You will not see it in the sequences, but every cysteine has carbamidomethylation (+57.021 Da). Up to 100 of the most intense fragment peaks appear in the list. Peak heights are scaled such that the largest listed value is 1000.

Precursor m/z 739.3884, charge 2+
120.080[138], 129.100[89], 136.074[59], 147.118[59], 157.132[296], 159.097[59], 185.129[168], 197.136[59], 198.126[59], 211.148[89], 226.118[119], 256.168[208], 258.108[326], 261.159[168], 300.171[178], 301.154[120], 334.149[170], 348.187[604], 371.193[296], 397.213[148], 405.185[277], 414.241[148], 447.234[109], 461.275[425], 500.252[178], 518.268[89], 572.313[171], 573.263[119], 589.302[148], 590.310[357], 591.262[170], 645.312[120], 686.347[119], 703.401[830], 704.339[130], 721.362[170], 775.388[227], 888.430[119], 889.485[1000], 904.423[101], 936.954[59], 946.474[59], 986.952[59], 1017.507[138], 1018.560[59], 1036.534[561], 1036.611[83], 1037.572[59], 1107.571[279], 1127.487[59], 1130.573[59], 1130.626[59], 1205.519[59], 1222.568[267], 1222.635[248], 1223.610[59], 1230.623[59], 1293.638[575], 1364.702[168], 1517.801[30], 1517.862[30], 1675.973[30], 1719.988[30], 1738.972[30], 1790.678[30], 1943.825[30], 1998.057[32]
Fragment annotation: {"261.159": "y2 +NK", "348.187": "y3 +S", "461.275": "y4 +I", "590.310": "y5 +E", "703.401": "y6 +I", "889.485": "y7 +W", "1036.534": "y8 +F", "1107.571": "y9 +A", "1293.638": "y11 +AD", "1364.702": "y12 +A", "185.129": "b2 +LA", "256.168": "b3 +A", "371.193": "b4 +D", "589.302": "b6 +AF", "775.388": "b7 +W", "1017.507": "b9 +IE", "1130.573": "b10 +I", "572.313": "y5-H2O", "157.132": "a2", "258.108": "internal AAD", "300.171": "internal WI", "120.080": "immonium F"}
Candidates:
  LAADAFWIEISNK (very high)
Theoretical neutral mass: 1476.7613 Da
Precursor mass error: +0.7 ppm
Matched intensity: 63%
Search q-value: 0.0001
Neutral mass: 1476.762 Da

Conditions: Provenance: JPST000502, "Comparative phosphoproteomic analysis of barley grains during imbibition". Embryos from imbibed half-grains were extracted in 8 M urea, digested with Lys-C and trypsin, and SDB-XC desalted. Phosphopeptides were enriched by HAMMOC titania tips and analysed by LC-MS/MS on a TripleTOF 5600. Conditions of this sample: organism: Hordeum vulgare; strain: Golden Promise; material: embryo; extract: phosphopeptide enrichment (HAMMOC, titania). Cleavage enzyme: trypsin. The mass spectrometer was TripleTOF 5600.